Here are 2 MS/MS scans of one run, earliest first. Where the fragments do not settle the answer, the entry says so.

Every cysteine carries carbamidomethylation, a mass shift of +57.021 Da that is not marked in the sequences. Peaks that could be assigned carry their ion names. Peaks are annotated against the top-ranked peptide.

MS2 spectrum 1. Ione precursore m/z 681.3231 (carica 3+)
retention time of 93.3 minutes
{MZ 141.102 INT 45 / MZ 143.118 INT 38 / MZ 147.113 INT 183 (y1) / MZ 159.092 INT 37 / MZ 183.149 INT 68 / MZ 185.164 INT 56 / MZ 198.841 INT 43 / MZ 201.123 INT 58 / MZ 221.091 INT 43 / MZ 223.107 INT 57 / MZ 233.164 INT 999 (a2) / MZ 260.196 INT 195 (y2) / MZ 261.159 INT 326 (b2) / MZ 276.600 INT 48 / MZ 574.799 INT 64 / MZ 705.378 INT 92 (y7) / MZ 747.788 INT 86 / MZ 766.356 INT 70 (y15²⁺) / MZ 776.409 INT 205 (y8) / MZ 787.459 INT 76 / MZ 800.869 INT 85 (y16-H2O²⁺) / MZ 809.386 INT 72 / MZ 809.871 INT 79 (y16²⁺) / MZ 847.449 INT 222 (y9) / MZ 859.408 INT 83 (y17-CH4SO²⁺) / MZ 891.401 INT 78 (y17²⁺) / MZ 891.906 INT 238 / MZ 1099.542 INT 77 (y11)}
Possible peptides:
1. FLYSM[Oxidation]EGVN[Deamidated]HAAATSGEIK (very likely)
Chemical formula: C89H136N22O31S
Monoisotopic mass: 2040.9463 Da
Error: +0.6 ppm
Explained intensity: 72%
Observed mass: 2040.947 Da
Order not shown by the fragments: F1-L2, M5-V8, N9-H10, A13-E17

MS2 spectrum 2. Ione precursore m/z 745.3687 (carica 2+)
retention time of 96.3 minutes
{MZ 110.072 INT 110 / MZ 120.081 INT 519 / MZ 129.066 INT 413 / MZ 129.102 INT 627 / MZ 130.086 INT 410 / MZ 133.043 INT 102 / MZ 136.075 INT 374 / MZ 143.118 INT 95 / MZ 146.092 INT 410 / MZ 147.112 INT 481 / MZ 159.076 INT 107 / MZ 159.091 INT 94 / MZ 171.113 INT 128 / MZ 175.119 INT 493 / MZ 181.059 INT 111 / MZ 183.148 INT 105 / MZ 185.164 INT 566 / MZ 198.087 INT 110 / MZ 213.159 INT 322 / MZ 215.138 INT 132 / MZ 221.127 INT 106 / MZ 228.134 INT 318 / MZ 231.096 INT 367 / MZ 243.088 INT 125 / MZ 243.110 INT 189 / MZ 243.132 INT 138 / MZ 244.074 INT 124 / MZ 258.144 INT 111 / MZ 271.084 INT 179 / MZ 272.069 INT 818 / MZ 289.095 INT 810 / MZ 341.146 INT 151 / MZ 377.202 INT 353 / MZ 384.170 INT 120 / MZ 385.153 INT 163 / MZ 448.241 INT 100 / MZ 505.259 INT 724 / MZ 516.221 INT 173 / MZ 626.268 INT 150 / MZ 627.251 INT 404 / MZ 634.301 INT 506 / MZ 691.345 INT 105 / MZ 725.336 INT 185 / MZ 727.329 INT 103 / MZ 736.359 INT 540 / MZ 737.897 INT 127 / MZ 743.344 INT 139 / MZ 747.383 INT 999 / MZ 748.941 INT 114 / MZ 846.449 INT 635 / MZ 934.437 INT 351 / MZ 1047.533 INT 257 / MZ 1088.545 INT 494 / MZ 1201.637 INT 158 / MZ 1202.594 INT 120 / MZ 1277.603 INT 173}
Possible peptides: no reliable match
Observed mass: 1488.723 Da

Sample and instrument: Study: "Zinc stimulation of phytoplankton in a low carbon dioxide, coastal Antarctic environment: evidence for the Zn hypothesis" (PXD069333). Shipboard incubation experiments with natural coastal Antarctic phytoplankton communities tested whether zinc, iron and vitamin B12 limit growth. Seawater was amended with iron, zinc, B12, combinations, or the iron chelator desferrioxamine B, and the biomass was analysed by metaproteomics to detect zinc and iron stress proteins. Protease for the digest: trypsin. The instrument was Orbitrap Fusion.